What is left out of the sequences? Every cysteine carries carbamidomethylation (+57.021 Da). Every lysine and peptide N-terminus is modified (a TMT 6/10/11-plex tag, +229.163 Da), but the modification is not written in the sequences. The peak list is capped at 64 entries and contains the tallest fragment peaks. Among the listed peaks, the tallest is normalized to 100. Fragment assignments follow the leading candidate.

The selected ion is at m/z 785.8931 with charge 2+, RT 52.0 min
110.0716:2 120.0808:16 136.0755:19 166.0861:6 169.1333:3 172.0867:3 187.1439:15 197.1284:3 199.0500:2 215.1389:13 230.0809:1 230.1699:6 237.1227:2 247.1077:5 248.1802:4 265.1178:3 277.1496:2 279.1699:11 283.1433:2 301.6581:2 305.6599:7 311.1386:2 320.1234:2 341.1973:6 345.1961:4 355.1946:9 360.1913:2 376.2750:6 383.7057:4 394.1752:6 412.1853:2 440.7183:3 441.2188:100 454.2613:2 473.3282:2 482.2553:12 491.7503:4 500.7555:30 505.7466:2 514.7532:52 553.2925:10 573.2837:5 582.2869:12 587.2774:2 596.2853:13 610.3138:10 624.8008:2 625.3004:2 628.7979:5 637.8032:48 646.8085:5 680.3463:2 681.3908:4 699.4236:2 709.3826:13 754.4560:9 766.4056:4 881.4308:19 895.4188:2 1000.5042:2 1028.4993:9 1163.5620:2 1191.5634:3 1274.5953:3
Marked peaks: y1 at 166.0861 | y2 at 279.1699 | b1 at 345.1961 | b2 at 482.2553 | b3 at 553.2925 | b4 at 610.3138 | b5 at 709.3826 | b6 at 766.4056 | b6^2+ at 383.7057 | b7 at 881.4308 | b7^2+ at 441.2188 | b8 at 1028.4993 | b8^2+ at 514.7532 | b9 at 1191.5634 | b9^2+ at 596.2853 | b10^2+ at 646.8085 | b8-H2O^2+ at 505.7466 | b9-H2O^2+ at 587.2774 | b10-H2O at 1274.5953 | b10-H2O^2+ at 637.8032 | a2 at 454.2613 | a5 at 681.3908 | a8 at 1000.5042 | a9 at 1163.5620 | int. TL-CO at 187.1439 | int. TL-H2O at 197.1284 | int. TL at 215.1389 | int. YT-CO at 237.1227 | int. YT-H2O at 247.1077 | int. YT at 265.1178 | int. FY-CO at 283.1433 | int. FY at 311.1386 | int. GDF at 320.1234 | int. FYT-H2O at 394.1752 | int. FYT at 412.1853 | Imm-H at 110.0716 | Imm-F at 120.0808 | Imm-Y at 136.0755 | intact tag at 230.1699
Top candidate: DHAGVGDFYTLF 0.99
Modifications: only the fixed ones; Molecular formula: C71[13C]4H104N15[15N]O21; Precursor mass error: +3.2 ppm; Explained intensity: 78%; Backbone bonds with an ion: 11 of 11; Species: Oceanidesulfovibrio marinus; Precursor neutral mass: 1569.772 Da; Stretches of unproven order: none

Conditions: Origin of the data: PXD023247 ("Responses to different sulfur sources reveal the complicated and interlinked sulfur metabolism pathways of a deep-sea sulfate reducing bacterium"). Organism: Oceanidesulfovibrio marinus. Conditions of this sample: run type: fraction series; strain: CS1; material: cells. Proteins were subjected to digestion with trypsin. Peptides were fragmented with HCD and the spectra were recorded on Q Exactive Plus.